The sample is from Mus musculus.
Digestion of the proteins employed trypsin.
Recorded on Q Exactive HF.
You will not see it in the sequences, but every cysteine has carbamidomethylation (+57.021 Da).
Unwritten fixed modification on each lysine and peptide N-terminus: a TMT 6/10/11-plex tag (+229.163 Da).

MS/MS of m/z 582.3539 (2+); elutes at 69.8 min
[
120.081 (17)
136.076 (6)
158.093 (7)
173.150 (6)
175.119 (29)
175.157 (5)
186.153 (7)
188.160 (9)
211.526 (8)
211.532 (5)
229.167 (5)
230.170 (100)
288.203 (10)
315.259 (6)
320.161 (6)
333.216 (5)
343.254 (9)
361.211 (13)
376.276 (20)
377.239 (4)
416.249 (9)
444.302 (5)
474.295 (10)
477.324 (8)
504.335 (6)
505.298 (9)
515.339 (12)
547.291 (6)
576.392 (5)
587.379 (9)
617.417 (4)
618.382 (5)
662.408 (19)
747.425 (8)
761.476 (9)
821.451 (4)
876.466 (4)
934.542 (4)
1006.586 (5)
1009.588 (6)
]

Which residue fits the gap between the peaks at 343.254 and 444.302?
Delta = 101.048; match: threonine (T) (residue mass 101.048).

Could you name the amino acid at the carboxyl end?
Arginine (R)

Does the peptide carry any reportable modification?
The answer is no.

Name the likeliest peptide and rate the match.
{"ITAFVVER": "99%"}

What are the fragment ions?
mz,ion
120.081,F immonium
158.093,y(1)-17
175.119,y(1)
230.170,cleaved tag
315.259,a(1)
320.161,int TAF
343.254,b(1)
444.302,b(2)
515.339,b(3)
662.408,b(4)
761.476,b(5)
821.451,y(7)

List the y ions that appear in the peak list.
y1 and y7.

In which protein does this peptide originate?
Very long-chain specific acyl-CoA dehydrogenase, mitochondrial (Acadvl, P50544), residues 280 to 287.